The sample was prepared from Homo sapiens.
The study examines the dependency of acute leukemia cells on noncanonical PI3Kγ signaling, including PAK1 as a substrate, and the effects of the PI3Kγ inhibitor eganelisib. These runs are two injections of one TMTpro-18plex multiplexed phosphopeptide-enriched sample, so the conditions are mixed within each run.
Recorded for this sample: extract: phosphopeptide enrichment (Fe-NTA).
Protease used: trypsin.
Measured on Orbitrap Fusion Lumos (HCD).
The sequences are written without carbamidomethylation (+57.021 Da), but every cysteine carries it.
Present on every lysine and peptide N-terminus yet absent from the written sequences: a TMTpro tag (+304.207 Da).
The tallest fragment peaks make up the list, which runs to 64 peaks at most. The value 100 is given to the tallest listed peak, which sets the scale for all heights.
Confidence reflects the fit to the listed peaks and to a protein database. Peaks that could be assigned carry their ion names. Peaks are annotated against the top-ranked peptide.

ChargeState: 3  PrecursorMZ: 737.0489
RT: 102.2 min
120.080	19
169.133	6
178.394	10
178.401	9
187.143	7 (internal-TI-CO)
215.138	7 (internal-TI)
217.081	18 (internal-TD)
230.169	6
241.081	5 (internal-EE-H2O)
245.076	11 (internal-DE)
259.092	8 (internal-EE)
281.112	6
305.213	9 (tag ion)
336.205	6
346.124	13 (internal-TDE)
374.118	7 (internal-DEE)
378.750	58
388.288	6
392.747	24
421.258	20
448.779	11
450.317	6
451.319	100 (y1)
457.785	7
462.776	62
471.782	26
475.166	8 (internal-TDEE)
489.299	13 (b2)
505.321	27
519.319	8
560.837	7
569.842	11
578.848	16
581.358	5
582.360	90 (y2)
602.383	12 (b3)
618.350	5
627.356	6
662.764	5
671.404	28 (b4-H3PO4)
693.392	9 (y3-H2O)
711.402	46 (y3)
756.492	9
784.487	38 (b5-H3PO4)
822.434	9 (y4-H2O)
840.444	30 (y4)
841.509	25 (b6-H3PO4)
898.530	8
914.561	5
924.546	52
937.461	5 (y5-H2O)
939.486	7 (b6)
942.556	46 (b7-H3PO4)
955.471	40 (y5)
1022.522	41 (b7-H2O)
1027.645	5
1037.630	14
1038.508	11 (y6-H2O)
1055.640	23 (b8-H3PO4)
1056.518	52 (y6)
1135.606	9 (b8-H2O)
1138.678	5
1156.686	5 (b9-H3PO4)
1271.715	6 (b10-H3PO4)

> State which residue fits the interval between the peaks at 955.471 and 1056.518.
The residue matching the gap of 101.047 is threonine (T), residue mass 101.048.

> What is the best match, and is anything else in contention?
{"PSLS(ph)LGTITDEEMK": 0.99}

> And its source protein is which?
Nuclear mitotic apparatus protein 1 (NUMA1, Q14980), residues 1944 to 1957.

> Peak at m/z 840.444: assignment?
At m/z 840.444 the ion is y4, which denotes the last 4 residues (EEMK), charge 1+.

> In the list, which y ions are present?
y1, y2, y3, y4, y5 and y6.

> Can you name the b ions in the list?
b2, b3 and b6.